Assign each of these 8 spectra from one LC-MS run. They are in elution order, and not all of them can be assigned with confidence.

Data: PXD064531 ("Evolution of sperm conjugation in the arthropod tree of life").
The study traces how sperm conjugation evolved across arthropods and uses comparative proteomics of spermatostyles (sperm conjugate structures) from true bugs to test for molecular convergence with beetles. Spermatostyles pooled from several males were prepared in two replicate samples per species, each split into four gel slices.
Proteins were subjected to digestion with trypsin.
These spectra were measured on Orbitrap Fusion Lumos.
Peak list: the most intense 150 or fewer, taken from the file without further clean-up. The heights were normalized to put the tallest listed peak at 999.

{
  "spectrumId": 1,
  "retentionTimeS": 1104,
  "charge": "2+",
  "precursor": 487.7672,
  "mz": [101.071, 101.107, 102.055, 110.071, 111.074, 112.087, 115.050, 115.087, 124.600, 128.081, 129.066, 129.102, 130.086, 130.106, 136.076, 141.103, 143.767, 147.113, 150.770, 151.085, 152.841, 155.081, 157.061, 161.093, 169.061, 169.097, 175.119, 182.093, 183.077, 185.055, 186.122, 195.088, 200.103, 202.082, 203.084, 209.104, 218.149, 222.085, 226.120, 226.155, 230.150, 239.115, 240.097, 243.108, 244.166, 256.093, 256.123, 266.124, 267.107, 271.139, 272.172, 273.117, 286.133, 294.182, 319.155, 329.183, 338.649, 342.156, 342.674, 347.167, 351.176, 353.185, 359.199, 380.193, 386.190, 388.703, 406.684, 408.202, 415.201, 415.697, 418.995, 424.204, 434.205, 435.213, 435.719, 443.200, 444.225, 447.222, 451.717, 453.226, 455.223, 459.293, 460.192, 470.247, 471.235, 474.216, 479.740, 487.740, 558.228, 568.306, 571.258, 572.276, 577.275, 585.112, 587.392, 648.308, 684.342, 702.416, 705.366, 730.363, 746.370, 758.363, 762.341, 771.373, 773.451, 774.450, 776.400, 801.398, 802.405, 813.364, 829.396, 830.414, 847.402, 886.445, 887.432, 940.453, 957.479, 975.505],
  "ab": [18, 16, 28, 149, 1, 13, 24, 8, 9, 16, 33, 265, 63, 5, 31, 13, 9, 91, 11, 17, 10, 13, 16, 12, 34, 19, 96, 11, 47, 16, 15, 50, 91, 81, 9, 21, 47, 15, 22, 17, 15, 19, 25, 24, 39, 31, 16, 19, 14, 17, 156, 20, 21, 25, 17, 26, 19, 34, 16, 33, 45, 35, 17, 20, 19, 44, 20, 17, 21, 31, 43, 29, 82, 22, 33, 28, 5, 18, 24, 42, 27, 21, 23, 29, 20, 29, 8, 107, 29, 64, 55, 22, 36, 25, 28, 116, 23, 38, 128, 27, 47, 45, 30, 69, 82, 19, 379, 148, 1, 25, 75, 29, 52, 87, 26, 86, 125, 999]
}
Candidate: SNADKIQAK (probable)
Mods: none; Calculated monoisotopic mass: 973.5193 Da; Mass error: +0.6 ppm; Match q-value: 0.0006; Order not fixed by the main ion series: S1-N2, I6-Q7
Peak assignments:
147.113,y1 +K
218.149,y2 +A
459.293,y4 +IQ
230.150,y4²⁺
587.392,y5 +K
702.416,y6 +D
773.451,y7 +A
202.082,b2 +SN
273.117,b3 +A
129.102,y1-H2O
130.086,y1-NH3
329.183,y3-NH3
185.055,b2-NH3
256.093,b3-NH3
101.071,immonium Q
101.107,immonium K
130.106,y1-H2O 13C
203.084,b2 13C
774.450,y7 13C

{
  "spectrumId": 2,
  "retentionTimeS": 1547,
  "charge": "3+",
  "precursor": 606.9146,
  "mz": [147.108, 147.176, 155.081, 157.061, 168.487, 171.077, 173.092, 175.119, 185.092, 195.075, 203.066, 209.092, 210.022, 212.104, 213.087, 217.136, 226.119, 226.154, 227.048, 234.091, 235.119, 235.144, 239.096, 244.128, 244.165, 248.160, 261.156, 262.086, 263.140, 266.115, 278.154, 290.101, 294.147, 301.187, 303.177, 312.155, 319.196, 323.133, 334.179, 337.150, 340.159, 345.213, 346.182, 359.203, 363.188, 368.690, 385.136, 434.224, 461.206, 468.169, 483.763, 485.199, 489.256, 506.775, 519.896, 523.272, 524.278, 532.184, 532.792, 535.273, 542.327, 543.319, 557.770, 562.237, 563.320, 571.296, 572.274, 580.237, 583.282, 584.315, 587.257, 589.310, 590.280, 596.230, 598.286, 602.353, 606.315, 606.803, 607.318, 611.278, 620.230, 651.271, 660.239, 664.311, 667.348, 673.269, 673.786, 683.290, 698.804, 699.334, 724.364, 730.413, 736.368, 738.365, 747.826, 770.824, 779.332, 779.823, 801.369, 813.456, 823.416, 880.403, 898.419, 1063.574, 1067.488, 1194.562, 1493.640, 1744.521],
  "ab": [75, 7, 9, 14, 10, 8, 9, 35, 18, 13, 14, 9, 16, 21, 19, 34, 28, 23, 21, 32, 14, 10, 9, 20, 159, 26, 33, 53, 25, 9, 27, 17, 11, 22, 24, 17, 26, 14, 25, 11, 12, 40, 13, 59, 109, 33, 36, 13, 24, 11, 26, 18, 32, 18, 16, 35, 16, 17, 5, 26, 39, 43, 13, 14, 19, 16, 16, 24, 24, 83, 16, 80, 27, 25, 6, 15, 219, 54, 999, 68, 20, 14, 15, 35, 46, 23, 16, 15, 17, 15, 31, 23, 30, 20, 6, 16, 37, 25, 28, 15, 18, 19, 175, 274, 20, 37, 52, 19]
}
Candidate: TC[Carbamidomethyl]PDGDM[Oxidation]QPHETDATK (secure)
Mods: carbamidomethylation on C2 and oxidation on M7; Calculated monoisotopic mass: 1817.7196 Da; Mass error: +1.3 ppm; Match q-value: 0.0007; Order not fixed by the main ion series: T1-C2, P3-D6, M7-Q8, T15-K16
Peak assignments:
248.160,y2 +TK
319.196,y3 +A
434.224,y4 +D
535.273,y5 +T
664.311,y6 +E
801.369,y7 +H
898.419,y8 +P
587.257,y10²⁺ +M[Oxidation]Q
779.332,y14²⁺
262.086,b2 +TC[Carbamidomethyl]
301.187,y3-H2O
880.403,y8-H2O
1493.640,y14-CH4SO
770.824,y14-NH3²⁺
234.091,a2

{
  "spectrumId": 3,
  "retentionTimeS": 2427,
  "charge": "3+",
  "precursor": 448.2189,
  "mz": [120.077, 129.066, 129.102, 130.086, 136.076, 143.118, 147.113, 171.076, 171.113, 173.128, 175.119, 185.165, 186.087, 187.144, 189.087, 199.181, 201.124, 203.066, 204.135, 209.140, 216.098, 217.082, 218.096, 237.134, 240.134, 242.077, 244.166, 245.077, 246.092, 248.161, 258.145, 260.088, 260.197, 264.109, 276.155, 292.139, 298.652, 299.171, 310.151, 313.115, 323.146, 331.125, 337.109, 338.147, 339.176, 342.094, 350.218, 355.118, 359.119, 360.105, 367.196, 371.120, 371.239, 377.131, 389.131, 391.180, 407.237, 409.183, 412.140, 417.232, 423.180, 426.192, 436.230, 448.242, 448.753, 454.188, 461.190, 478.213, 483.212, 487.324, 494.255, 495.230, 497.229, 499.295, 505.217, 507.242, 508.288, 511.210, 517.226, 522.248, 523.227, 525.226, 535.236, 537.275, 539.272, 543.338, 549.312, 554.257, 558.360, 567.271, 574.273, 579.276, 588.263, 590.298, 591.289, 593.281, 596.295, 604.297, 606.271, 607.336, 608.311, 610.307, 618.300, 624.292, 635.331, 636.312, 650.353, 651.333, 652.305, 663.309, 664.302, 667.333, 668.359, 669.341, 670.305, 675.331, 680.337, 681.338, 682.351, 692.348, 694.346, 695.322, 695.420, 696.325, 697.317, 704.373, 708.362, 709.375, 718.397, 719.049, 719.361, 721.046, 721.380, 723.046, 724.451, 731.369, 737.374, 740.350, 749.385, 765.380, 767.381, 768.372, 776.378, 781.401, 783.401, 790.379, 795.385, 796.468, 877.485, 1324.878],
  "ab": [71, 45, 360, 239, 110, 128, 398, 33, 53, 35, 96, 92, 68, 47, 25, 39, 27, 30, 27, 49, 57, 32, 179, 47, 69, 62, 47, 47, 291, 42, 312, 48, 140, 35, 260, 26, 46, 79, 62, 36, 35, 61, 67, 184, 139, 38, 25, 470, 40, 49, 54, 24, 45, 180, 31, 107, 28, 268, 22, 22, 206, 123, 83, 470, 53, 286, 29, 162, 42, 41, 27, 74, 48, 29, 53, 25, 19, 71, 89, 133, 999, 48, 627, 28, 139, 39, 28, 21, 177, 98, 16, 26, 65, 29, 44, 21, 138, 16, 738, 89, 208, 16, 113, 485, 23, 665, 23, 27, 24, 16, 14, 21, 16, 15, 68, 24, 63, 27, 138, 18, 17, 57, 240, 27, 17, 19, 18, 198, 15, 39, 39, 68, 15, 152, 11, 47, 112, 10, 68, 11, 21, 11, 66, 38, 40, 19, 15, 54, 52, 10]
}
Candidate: GC[Carbamidomethyl]HVIGIAGSDEK (secure)
Mods: carbamidomethylation on C2; Calculated monoisotopic mass: 1341.6347 Da; Mass error: +0.1 ppm; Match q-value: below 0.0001; Order not fixed by the main ion series: G1-H3
Peak assignments:
147.113,y1 +K
276.155,y2 +E
391.180,y3 +D
478.213,y4 +S
535.236,y5 +G
606.271,y6 +A
719.361,y7 +I
776.378,y8 +G
355.118,b3 +GC[Carbamidomethyl]H
454.188,b4 +V
567.271,b5 +I
624.292,b6 +G
737.374,b7 +I
129.102,y1-H2O
130.086,y1-NH3
258.145,y2-H2O
461.190,y4-NH3
517.226,y5-H2O
588.263,y6-H2O
436.230,y9-H2O²⁺
337.109,b3-H2O
426.192,a4
539.272,a5
596.295,a6
216.098,int. AGS
242.077,int. GSD-H2O
260.088,int. GSD
299.171,int. GIAG
331.125,int. AGSD
350.218,int. HVI
389.131,int. GSDE
407.237,int. HVIG

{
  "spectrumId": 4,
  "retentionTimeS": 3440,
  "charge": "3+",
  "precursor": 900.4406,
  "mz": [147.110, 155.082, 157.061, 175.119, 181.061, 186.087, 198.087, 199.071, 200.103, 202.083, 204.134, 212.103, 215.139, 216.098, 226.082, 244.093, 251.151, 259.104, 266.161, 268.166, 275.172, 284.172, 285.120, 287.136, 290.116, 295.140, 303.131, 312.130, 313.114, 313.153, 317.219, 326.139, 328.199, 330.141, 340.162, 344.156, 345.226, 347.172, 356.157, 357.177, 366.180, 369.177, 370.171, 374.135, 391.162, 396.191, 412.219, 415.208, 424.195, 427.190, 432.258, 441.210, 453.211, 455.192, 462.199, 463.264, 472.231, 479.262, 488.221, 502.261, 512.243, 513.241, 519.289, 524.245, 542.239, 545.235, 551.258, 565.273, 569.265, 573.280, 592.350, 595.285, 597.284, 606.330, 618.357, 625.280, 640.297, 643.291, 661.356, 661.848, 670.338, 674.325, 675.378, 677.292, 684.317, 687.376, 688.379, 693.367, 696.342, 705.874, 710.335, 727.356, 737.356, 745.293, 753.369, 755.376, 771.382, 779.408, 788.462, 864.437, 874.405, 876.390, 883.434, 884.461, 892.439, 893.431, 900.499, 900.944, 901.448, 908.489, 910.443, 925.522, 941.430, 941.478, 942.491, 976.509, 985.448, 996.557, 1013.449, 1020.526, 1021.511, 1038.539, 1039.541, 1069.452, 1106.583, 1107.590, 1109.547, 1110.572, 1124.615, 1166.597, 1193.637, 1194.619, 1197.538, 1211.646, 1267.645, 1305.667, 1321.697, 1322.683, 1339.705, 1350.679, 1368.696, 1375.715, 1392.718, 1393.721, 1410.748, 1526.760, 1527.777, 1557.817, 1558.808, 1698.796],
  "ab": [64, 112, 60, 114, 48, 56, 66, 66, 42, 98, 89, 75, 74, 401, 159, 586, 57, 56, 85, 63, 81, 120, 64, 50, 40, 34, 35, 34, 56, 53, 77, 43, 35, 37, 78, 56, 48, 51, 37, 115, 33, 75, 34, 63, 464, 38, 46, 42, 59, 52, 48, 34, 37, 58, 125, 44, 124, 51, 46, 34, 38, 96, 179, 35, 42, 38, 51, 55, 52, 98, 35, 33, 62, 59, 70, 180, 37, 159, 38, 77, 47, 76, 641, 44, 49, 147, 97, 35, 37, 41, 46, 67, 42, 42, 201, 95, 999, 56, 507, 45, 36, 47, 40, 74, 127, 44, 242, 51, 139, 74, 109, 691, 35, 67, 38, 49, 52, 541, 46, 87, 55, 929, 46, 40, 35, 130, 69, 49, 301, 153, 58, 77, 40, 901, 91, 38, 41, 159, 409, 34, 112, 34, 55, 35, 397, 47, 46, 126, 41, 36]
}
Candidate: AANSGASSVGAGATAGTTTGAPGLPTTGMHK (probable)
Mods: none; Calculated monoisotopic mass: 2698.2981 Da; Mass error: +0.7 ppm; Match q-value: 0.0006; Order not fixed by the main ion series: A1-S4, G5-A15, G16-T17, G20-A21
Peak assignments:
147.110,y1 +K
284.172,y2 +H
415.208,y3 +M
472.231,y4 +G
573.280,y5 +T
674.325,y6 +T
771.382,y7 +P
884.461,y8 +L
941.478,y9 +G
1038.539,y10 +P
1166.597,y12 +GA
1267.645,y13 +T
1368.696,y14 +T
1526.760,y16 +GT
344.156,b4
266.161,y2-H2O
753.369,y7-H2O
1020.526,y10-H2O
1021.511,y10-NH3
1350.679,y14-H2O
755.376,y16-NH3²⁺
455.192,b6-NH3
186.087,int. GAG
198.087,int. SGA-H2O
200.103,int. AGA
216.098,int. SGA
259.104,int. NSG
268.166,int. PGL
290.116,int. TGM
303.131,int. SGAS
330.141,int. ANSG
357.177,int. PTTG
391.162,int. TTGM
625.280,int. PTTGMH
1039.541,y10 13C
1527.777,y16 13C

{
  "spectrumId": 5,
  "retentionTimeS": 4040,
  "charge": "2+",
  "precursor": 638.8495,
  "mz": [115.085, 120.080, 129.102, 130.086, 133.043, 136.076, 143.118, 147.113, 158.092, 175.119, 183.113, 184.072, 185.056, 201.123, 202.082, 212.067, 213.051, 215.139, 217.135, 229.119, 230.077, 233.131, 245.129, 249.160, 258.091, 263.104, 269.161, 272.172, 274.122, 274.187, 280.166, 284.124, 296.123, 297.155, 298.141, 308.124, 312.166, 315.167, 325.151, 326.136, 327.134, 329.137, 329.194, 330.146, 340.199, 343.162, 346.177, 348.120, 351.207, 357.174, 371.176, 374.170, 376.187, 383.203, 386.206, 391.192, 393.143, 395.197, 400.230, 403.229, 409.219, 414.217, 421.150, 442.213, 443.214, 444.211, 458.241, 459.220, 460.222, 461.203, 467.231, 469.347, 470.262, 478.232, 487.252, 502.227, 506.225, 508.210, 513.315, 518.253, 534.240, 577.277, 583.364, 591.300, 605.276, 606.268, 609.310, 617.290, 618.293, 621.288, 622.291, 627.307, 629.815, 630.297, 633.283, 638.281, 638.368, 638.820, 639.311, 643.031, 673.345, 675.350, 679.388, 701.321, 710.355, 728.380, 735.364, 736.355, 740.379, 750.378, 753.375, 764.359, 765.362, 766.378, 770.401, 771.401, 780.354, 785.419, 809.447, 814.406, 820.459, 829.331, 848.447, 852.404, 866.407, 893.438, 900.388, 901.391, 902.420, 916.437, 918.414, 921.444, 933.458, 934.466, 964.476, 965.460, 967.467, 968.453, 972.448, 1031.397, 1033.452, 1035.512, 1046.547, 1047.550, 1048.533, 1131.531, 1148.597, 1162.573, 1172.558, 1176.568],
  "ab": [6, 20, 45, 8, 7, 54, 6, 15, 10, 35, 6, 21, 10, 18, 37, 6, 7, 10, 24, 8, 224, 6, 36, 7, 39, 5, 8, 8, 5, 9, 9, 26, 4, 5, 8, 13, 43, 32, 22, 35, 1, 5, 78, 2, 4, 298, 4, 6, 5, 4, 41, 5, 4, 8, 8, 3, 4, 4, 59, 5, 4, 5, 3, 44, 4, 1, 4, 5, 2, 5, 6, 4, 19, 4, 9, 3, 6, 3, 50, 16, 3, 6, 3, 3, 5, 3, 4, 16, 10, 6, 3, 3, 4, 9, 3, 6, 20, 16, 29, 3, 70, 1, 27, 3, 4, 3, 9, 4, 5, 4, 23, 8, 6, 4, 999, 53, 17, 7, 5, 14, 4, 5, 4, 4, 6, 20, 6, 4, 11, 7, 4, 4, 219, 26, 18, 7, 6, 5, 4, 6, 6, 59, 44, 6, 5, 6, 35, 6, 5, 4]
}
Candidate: KLAALFDDEVR (probable)
Mods: none; Calculated monoisotopic mass: 1275.6823 Da; Mass error: +1.7 ppm; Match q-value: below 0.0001; Order not fixed by the main ion series: none
Peak assignments:
175.119,y1 +R
274.187,y2 +V
403.229,y3 +E
518.253,y4 +D
633.283,y5 +D
780.354,y6 +F
893.438,y7 +L
964.476,y8 +A
1035.512,y9 +A
1148.597,y10 +L
158.092,y1-NH3
386.206,y3-NH3
120.080,immonium F
Likely interfering peptide: NDLYPC[Carbamidomethyl]LAPGR/2 at m/z 638.31, with b2 230.077, y3 329.194, b3 343.162, y4 400.230, b4 506.225, y5 513.315, y6 673.345, y7 770.401, y8 933.458, y9 1046.547

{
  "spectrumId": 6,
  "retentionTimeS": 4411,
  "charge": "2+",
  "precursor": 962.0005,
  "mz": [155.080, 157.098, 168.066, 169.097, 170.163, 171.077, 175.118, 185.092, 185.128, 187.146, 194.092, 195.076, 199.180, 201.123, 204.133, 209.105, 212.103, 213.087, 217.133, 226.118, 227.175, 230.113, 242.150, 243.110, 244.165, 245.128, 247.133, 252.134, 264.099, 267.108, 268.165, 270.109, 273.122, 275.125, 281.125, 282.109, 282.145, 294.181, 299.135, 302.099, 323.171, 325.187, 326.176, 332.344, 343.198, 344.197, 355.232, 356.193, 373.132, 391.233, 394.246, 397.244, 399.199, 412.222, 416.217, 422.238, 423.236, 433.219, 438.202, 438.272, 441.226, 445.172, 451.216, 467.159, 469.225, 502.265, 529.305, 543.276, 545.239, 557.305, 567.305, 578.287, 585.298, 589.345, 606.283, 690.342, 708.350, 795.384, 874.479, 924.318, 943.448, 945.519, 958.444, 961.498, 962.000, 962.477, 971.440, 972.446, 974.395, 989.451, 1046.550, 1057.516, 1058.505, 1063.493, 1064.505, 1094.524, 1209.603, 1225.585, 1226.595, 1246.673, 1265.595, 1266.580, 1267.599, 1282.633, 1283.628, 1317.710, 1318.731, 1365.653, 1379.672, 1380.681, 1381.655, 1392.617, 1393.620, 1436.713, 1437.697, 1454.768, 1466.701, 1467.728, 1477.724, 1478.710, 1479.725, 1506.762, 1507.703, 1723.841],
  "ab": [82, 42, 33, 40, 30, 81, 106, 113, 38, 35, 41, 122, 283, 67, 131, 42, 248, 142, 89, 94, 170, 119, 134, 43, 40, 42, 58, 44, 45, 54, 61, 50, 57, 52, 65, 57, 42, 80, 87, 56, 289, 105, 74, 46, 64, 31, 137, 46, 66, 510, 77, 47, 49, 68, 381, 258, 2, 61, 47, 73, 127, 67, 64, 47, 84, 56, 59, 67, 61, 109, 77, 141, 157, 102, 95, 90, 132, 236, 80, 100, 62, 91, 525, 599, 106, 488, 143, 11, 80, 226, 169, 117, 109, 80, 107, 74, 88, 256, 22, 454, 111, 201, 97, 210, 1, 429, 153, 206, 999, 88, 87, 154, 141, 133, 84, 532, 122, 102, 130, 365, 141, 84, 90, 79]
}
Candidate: MSLHHASITAMTILPSGR (secure)
Mods: none; Calculated monoisotopic mass: 1921.9866 Da; Mass error: -0.1 ppm; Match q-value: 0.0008; Order not fixed by the main ion series: M1-H4, S7-I8, M11-I13, P15-G17
Peak assignments:
175.118,y1 +R
416.217,y4 +PSG
529.305,y5 +L
874.479,y8 +MTI
945.519,y9 +A
1046.550,y10 +T
1246.673,y12 +SI
1317.710,y13 +A
1454.768,y14 +H
469.225,b4
606.283,b5 +H
399.199,y4-NH3
451.216,b4-H2O
441.226,a4
578.287,a5
962.000,precursor²⁺
Likely interfering peptide: IIQTSPGPAVYSTSEPFK/2 at m/z 961.50, with b2 227.175, y2 294.181, b3 355.232, y3 391.233, y6 708.350, y7 795.384, y8 958.444, y9 1057.516, y13 1379.672, y14 1466.701

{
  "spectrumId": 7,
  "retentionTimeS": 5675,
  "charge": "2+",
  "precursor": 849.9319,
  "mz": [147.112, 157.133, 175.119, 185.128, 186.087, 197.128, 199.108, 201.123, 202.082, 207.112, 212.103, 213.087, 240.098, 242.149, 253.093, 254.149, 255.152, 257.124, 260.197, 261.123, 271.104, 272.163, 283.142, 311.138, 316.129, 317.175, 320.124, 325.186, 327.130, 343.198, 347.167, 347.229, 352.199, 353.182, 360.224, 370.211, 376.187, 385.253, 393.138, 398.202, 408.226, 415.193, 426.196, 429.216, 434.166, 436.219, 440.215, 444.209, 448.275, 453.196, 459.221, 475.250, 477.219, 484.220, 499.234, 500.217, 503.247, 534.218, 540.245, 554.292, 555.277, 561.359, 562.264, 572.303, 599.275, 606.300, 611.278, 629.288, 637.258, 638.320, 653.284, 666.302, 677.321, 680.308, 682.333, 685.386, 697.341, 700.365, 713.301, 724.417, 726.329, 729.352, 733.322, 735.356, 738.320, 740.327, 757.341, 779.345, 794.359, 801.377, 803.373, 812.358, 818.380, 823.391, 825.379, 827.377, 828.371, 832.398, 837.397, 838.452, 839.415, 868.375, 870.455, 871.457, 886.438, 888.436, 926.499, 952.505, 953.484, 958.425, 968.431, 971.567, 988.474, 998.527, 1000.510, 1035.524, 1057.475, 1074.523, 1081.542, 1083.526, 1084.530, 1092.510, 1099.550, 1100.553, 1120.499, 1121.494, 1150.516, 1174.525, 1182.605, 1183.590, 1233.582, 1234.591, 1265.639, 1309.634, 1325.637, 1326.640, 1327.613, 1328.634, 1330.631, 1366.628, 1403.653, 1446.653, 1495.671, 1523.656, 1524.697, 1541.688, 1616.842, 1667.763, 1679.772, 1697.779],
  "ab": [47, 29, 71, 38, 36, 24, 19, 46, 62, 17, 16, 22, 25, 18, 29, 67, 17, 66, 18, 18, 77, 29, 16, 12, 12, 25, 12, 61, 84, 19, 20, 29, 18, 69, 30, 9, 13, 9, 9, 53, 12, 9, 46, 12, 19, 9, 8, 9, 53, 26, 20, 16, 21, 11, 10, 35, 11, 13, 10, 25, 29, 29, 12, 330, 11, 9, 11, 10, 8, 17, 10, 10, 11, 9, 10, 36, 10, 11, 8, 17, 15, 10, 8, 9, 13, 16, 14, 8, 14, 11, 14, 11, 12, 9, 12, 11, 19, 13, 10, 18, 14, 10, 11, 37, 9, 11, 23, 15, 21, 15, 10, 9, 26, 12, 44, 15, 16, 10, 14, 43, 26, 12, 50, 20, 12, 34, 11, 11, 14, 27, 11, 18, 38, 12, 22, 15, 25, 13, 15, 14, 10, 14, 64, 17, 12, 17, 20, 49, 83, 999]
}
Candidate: QGALM[Oxidation]VMNNYLTSIK (favoured); or QGALMVM[Oxidation]NNYLTSIK (outside chance)
Peak assignments under the best match:
147.112,y1 +K
260.197,y2 +I
347.229,y3 +S
448.275,y4 +T
561.359,y5 +L
724.417,y6 +Y
838.452,y7 +N
952.505,y8 +N
1182.605,y10 +VM
186.087,b2 +QG
257.124,b3 +A
370.211,b4 +L
240.098,b3-NH3
352.199,b4-H2O
353.182,b4-NH3
499.234,b5-H2O
500.217,b5-NH3
599.275,b6-NH3
729.352,b7-H2O
1120.499,b10-H2O
1233.582,b11-H2O

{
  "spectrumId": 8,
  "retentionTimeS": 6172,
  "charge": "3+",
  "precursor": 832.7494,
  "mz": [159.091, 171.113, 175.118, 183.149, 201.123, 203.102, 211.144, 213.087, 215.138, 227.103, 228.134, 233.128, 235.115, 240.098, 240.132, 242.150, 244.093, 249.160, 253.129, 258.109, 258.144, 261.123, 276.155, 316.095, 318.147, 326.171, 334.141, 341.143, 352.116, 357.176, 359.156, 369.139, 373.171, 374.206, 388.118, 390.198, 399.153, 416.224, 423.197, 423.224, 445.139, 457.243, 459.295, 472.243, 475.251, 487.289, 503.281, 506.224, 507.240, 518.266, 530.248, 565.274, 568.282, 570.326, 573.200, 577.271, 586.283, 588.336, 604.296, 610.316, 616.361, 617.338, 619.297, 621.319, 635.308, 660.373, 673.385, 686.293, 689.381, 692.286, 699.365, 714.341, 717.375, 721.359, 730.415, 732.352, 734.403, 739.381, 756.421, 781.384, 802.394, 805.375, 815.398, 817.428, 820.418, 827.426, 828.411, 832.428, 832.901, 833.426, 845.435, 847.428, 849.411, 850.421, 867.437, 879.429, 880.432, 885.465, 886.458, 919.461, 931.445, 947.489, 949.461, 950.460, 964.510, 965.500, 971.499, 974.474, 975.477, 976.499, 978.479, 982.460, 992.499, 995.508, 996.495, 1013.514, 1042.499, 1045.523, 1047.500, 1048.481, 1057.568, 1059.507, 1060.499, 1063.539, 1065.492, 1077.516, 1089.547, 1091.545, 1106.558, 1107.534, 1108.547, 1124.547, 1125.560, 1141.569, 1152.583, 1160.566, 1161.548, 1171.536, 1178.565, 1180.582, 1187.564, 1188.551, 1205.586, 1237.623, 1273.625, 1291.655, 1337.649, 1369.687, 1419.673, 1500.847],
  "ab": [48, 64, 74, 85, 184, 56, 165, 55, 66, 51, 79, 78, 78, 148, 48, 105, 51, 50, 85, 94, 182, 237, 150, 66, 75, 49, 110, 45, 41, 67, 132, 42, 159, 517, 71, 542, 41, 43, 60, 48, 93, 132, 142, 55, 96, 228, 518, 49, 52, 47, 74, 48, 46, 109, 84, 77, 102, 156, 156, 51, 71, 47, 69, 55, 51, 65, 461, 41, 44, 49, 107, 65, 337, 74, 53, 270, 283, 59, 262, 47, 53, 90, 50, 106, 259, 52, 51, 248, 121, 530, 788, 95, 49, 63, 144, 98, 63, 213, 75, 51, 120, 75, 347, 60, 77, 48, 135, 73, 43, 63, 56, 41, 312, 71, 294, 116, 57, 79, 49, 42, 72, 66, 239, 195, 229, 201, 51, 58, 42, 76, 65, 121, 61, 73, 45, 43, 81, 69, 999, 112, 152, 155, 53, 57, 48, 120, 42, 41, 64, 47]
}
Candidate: LPYITEQFADLQQEM[Oxidation]GLLNEK (secure)
Mods: oxidation on M15; Calculated monoisotopic mass: 2495.2254 Da; Mass error: +0.4 ppm; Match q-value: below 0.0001; Order not fixed by the main ion series: L1-P2, E20-K21
Peak assignments:
276.155,y2 +EK
390.198,y3 +N
503.281,y4 +L
616.361,y5 +L
673.385,y6 +G
820.418,y7 +M[Oxidation]
949.461,y8 +E
1077.516,y9 +Q
1205.586,y10 +Q
211.144,b2 +LP
374.206,b3 +Y
487.289,b4 +I
588.336,b5 +T
717.375,b6 +E
845.435,b7 +Q
992.499,b8 +F
1063.539,b9 +A
1178.565,b10 +D
1291.655,b11 +L
258.144,y2-H2O
373.171,y3-NH3
756.421,y7-CH4SO
885.465,y8-CH4SO
931.445,y8-H2O
1013.514,y9-CH4SO
1059.507,y9-H2O
1060.499,y9-NH3
1187.564,y10-H2O
1188.551,y10-NH3
1369.687,y12-CH4SO
570.326,b5-H2O
699.365,b6-H2O
827.426,b7-H2O
828.411,b7-NH3
1045.523,b9-H2O
1160.566,b10-H2O
1161.548,b10-NH3
1273.625,b11-H2O
183.149,a2
459.295,a4
689.381,a6
964.510,a8
171.113,int. GL
215.138,int. IT
228.134,int. LN
233.128,int. PY-CO
240.098,int. EQ-H2O
242.150,int. LQ
244.093,int. NE
258.109,int. EQ
261.123,int. PY
318.147,int. M[Oxidation]GL
334.141,int. FAD
341.143,int. TEQ-H2O
357.176,int. DLQ
359.156,int. TEQ
475.251,int. PYIT
506.224,int. TEQF
507.240,int. YITE
604.296,int. PYITE
732.352,int. PYITEQ
950.460,y8 13C